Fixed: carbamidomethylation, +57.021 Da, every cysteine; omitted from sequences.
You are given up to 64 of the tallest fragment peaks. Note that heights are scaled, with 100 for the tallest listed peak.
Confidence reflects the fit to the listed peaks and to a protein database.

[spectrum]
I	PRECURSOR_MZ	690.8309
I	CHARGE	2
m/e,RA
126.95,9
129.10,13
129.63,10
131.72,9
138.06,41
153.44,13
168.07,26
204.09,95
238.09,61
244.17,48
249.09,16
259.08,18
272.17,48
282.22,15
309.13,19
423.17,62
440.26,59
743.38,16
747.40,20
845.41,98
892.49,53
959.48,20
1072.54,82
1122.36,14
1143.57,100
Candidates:
  (+43.01)-GHANIWYSHPR: 80%
  something unlisted: 20%
Ion assignments:
| m/z | ion |
|---|---|
| 238.09 | b2 |
| 272.17 | y2 |
| 309.13 | b3 |
| 423.17 | b4 |
| 845.41 | y6 |
| 1072.54 | y8 |
| 1143.57 | y9 |

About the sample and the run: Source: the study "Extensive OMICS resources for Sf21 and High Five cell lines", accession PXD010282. Organisms in this study: Spodoptera frugiperda and Trichoplusia ni. Experimental condition: strain: High Five; material: cells; extract: tryptic peptides, high pH reversed-phase prefractionated; method: MaxQuant Andromeda peak list, HCD FTMS. The peptides come from proteins digested with trypsin. Fragments with a clear isotope pattern were recalculated as singly charged ions.